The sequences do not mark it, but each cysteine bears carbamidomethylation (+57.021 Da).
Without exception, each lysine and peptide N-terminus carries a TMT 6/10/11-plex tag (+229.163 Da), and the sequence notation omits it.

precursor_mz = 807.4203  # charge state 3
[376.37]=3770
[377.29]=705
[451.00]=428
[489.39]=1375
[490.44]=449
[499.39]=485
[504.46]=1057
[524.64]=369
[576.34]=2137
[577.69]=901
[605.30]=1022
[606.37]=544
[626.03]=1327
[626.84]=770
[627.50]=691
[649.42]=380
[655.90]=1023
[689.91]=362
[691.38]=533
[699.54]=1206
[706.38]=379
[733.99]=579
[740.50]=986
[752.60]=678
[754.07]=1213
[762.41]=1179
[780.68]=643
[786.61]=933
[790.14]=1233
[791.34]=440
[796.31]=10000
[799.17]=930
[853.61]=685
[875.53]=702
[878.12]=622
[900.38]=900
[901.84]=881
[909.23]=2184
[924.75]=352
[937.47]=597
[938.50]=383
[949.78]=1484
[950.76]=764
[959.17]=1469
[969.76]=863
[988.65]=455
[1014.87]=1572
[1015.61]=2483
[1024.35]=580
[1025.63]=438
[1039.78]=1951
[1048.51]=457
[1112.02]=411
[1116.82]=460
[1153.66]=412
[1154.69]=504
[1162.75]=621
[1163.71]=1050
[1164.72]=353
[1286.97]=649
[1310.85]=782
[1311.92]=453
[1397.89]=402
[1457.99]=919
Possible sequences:
* LLSEEVFDFSSGQM[Oxidation]TQK, probability 0.90
Calculated monoisotopic mass: 2419.2347 Da; Precursor error: +1.8 ppm; Intensity explained: 21%; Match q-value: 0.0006; Protein match: Ribosomal protein L19 (PAPYR_10548, A0ABQ8U7J0); Position in protein: 161-177; Residues the ladder does not order: L2-V6, F7-D8, F9-S10, G12-M14
Fragment annotation: y(1) = 376.37; y(2) = 504.46; y(3) = 605.30; y(6) = 937.47; y(7) = 1024.35; y(16)++ = 1039.78; b(6) = 900.38; b(8) = 1162.75; b(15)++ = 959.17; b(10)-H2O++ = 689.91; y(1) isotope = 377.29; y(3) isotope = 606.37; y(6) isotope = 938.50

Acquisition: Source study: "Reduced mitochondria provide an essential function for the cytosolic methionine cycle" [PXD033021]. The sample derives from Paratrimastix pyriformis. Digest: trypsin. Instrument: Orbitrap Fusion; fragmentation: CID. Fragment m/z values are accurate only to about 0.5.